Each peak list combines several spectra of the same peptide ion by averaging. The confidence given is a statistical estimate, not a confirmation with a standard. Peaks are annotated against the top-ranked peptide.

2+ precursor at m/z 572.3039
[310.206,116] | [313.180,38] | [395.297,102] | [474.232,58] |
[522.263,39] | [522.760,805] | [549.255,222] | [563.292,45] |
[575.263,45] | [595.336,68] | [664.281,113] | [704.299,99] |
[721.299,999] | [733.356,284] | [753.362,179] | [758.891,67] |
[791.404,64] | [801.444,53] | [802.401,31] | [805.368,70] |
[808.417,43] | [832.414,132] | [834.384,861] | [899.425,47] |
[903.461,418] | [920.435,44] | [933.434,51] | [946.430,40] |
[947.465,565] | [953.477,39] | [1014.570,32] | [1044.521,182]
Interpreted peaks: 549.255 y5; 664.281 y6 +D; 721.299 y7 +G; 834.384 y8 +L; 947.465 y9 +L; 474.232 y9²⁺; 1044.521 y10 +P; 522.760 y10²⁺; 310.206 b3 +VPL; 595.336 b6 +LGD; 563.292 p-H2O²⁺
Interpretation: VPLLGDGETSR
Est. probability: 99%
Runners-up: nothing close
Calculated mass: 1142.5932 Da
Explained intensity: 68%
Cleavages seen: 6 of 10
Order taken from the database: G7-R11

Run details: The sample material stems from Zea mays. Ions fragmented via CID.